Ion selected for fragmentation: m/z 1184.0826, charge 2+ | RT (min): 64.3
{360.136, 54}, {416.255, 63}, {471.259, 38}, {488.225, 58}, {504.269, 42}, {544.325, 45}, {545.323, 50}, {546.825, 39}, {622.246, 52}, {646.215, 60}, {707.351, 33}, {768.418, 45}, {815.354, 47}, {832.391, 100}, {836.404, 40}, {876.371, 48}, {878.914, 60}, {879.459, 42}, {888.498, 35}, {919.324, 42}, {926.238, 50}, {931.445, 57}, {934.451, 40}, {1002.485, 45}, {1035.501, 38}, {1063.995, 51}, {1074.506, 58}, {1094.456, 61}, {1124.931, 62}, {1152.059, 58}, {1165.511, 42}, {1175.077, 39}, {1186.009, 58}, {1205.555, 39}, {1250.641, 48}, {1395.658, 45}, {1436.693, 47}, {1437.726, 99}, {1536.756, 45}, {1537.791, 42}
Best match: IQTQM[Oxidation]DVVN[Deamidated]AFQSGSSIQGALR, 0.60
Identified fragments: 416.255 y4+, 471.259 b4+, 544.325 y5+, 815.354 b7-NH3+, 832.391 b7+, 888.498 y9+, 931.445 b8+, 1175.077 precursor-H2O++, 1250.641 y12+, 1436.693 y14+

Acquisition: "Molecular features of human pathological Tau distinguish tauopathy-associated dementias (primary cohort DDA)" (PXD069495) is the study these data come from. Species: Homo sapiens. Recorded for this sample: material: cerebral cortex; clinical group: chronic traumatic encephalopathy; extract: sarkosyl-insoluble fraction. The protease here was trypsin. For these measurements the instrument was timsTOF Pro.